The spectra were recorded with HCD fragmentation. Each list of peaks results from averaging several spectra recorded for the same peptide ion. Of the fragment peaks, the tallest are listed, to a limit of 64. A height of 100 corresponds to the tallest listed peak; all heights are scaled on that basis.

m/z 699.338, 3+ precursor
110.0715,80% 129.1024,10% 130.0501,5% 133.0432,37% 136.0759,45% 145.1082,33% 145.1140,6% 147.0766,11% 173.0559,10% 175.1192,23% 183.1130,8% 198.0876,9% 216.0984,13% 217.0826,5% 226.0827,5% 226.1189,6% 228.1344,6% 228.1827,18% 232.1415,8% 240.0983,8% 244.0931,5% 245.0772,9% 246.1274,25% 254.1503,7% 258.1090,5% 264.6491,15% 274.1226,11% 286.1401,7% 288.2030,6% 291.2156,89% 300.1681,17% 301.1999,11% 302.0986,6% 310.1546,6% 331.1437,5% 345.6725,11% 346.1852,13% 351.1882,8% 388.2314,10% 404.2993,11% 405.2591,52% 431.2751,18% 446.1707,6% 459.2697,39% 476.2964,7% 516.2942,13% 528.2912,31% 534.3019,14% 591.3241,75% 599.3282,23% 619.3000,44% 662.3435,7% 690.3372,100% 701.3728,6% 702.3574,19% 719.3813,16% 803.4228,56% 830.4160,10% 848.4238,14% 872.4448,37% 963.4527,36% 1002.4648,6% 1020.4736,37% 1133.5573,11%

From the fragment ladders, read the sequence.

Precursor m/z 699.338 at 3+ works out to 2094.992 Da neutral mass.

y ladder, starting at 19.018 for water plus a proton, read from the C-terminus:
y1 291.2156: +272.1978 = K(+144.10)
y2 405.2591: +114.0435 = N
y3 534.3019: +129.0428 = E
y4 591.3241: +57.0222 = G
y5 719.3813: +128.0572 = Q
y6 848.4238: +129.0425 = E
y8 1020.4736: +172.0498 = a mass that would fit D + G
End of the y ladder to MH+: 1075.53 = an open gap

b-ion ladder, read starting at the N-terminus, from a single proton (1.007):
b1 232.1415: +231.1342 = S with the terminal +144.10
b2 346.1852: +114.0437 = N
b3 459.2697: +113.0845 = L/I
b 619.3000: +160.0303 = a mass that would fit C + G
b 690.3372: +71.0372 = A
b 803.4228: +113.0856 = L/I
b 963.4527: +160.0299 = a mass that would fit C + G
b 1133.5573: +170.1046 = a mass that would fit A + V, or G + L/I

Between the cleavages of b 963.4527 and y 1020.4736, by the precursor mass: 113.08 = L/I
Between the cleavages of b 1133.5573 and y 1020.4736, by the precursor mass: 57.02 = G
Between the cleavages of b 1133.5573 and y 848.4238, by the precursor mass: 115.03 = D

What the steps support is [+144.1021]-SNL<gap 160.0303>AL<gap 160.0299>LGDEQGENK[+144.1021]; they leave the rest open. L is written for L/I.

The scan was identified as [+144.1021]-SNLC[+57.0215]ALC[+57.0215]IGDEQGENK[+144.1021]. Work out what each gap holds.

C[+57.0215] accounts for the 160.0303 gap (calc. 160.031).
C[+57.0215] accounts for the 160.0299 gap (calc. 160.031).
Peptide mass: 2094.992 Da (calculated).

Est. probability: 0.99
What each peak is:
133.0432  imm C(cam)
145.1082  tag ion
173.0559  internal-GD
216.0984  internal-EN-28
217.0826  internal-DE-28
226.0827  internal-EN-18
228.1344  internal-NL
232.1415  b1
240.0983  internal-EQ-18
244.0931  internal-EN
245.0772  internal-DE
246.1274  internal-LC[+57.0215]-28
258.1090  internal-EQ
274.1226  internal-LC[+57.0215]
286.1401  internal-IGD
291.2156  y1
302.0986  internal-GDE
331.1437  internal-C[+57.0215]IG
346.1852  b2
351.1882  y5-18(2+)
388.2314  y2-17
405.2591  y2
431.2751  a3
446.1707  internal-C[+57.0215]IGD
459.2697  b3
516.2942  y3-18
534.3019  y3
591.3241  y4
619.3000  b4
662.3435  a5
690.3372  b5
701.3728  y5-18
702.3574  y5-17
719.3813  y5
803.4228  b6
830.4160  y6-18
848.4238  y6
963.4527  b7
1002.4648  y8-18
1020.4736  y8
1133.5573  b9